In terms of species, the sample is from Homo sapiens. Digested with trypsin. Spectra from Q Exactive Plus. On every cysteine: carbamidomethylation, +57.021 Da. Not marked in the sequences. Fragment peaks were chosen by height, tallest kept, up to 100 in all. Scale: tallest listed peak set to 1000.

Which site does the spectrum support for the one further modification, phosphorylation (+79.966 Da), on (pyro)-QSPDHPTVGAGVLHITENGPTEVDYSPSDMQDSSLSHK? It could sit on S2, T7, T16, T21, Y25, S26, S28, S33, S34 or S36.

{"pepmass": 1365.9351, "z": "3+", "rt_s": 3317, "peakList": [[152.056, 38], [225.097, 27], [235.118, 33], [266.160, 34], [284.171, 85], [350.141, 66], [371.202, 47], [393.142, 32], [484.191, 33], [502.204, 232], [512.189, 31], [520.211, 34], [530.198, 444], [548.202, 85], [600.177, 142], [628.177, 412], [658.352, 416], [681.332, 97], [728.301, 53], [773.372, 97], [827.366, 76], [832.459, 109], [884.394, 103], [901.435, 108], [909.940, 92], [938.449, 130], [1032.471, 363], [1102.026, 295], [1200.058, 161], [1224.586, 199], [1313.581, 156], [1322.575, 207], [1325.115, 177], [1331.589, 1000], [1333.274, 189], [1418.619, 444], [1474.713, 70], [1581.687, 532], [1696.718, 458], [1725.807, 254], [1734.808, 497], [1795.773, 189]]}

Placement on S2 fits b5 at 628.177 and y33^2 at 1734.808; placement on T7 does not. With the modification on S2 there is a fit to b5 at 628.177, b13 at 1322.575 and y33^2 at 1734.808; with it on T16 there is not. Looking at b5 at 628.177, b13 at 1322.575 and y33^2 at 1734.808, the match is with S2, not with T21. Modification site S2, peptide (pyro)-QS(ph)PDHPTVGAGVLHITENGPTEVDYSPSDMQDSSLSHK.

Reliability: 98%
Marked peaks: y2 (284.17); y3 (371.20); y6 (658.35); y7 (773.37); y8 (901.44); y9 (1032.47); y12 (1331.59); y13 (1418.62); y14 (1581.69); y15 (1696.72); y16 (1795.77); y33^2 (1734.81); b5 (628.18); b13 (1322.58); y2-H2O (266.16); y12-H2O (1313.58); y33-H2O^2 (1725.81); b4-H3PO4 (393.14); b5-H3PO4 (530.20); b7-H3PO4 (728.30); b8-H3PO4 (827.37); b9-H3PO4 (884.39); b13-H3PO4 (1224.59); b14-H3PO4^2 (681.33); b18-H3PO4^2 (909.94); b19-H3PO4^2 (938.45); b22-H3PO4^2 (1102.03); a5 (600.18); prec-H3PO4^3 (1333.27); int(SH) (225.10); int(HP) (235.12)